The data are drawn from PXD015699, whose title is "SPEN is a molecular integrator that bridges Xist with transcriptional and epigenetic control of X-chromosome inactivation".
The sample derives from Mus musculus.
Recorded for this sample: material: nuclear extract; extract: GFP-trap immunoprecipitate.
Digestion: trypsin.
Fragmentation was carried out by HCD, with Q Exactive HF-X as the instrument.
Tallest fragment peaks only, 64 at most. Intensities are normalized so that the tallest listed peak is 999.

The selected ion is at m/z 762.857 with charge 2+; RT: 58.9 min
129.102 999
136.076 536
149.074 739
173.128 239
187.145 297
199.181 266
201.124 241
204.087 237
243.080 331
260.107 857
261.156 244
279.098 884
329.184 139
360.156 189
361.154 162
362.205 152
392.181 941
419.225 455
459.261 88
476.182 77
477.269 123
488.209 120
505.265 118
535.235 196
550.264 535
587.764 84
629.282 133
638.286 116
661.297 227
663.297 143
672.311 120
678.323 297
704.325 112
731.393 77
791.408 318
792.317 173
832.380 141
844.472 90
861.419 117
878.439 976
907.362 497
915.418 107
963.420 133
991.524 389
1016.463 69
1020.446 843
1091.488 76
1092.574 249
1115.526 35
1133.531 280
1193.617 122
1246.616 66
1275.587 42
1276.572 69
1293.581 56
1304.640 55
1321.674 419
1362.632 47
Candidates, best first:
  YDLILDEQGEDSK [confident, 99%]
Calculated monoisotopic mass: 1523.6991 Da
Matched intensity: 36%
Bonds covered: 6 of 12
Source protein: Peptidyl-prolyl cis-trans isomerase-like 4 (Ppil4, Q9CXG3)
Protein positions: 363-375
What each peak is: 535.235 = y5+ | 663.297 = y6+ | 907.362 = y8+ | 1020.446 = y9+ | 1133.531 = y10+ | 1246.616 = y11+ | 279.098 = b2+ | 392.181 = b3+ | 505.265 = b4+ | 129.102 = y1-H2O+ | 1115.526 = y10-H2O+ | 477.269 = a4+ | 136.076 = immonium Y
Apparently also in the isolation window: MQTDKPFDQTTISLQMGTNK [z=3] - 260.107 = b2+ | 261.156 = y2+ | 361.154 = b3+ | 362.205 = y3+ | 419.225 = y4+ | 476.182 = b4+ | 550.264 = y5+ | 678.323 = y6+ | 791.408 = y7+ | 878.439 = y8+ | 963.420 = b8+ | 991.524 = y9+ | 1091.488 = b9+ | 1092.574 = y10+ | 1193.617 = y11+ | 1293.581 = b11+ | 1321.674 = y12+